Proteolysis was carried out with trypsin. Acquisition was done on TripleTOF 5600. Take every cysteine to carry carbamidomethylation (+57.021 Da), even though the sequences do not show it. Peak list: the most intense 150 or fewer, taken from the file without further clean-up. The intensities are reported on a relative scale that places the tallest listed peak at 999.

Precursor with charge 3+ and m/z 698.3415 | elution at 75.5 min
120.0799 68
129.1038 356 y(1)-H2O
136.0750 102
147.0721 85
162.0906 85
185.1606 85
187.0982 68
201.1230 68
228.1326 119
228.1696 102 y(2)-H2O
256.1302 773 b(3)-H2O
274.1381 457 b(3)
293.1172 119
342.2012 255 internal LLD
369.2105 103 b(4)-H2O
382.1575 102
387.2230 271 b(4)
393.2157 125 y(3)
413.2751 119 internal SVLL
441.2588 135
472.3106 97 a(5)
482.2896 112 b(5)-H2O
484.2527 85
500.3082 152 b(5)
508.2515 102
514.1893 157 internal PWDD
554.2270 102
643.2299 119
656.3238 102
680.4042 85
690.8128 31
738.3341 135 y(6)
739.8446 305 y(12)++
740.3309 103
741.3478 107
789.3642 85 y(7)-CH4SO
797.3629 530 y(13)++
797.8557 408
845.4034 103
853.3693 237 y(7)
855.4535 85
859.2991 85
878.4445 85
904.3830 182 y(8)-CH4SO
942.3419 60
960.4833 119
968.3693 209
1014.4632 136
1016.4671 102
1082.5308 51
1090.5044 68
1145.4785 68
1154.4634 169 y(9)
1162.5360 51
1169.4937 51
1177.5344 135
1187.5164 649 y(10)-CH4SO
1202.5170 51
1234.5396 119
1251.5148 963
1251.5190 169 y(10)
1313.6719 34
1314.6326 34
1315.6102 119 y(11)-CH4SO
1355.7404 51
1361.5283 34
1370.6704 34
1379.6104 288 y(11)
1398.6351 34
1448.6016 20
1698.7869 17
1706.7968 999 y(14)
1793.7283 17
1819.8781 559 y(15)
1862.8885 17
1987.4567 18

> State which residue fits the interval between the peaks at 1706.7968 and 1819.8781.
The spacing comes out at 113.0813. That corresponds to leucine or isoleucine (L/I), residue mass 113.0841.

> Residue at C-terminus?
Lysine, symbol K.

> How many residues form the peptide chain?
Residue count: 18.

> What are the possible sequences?
1. SSVLLDVKPWDDETDM[Oxidation]VK [99%]

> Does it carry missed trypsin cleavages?
No.

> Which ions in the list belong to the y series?
y3, y6, y7, y9, y10, y11, y12, y13, y14 and y15.

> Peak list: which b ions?
b3, b4 and b5.

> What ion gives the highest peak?
m/z: 1706.7968 | Ion: y(14) | Description: the last 14 residues (LDVKPWDDETDMVK), charge 1+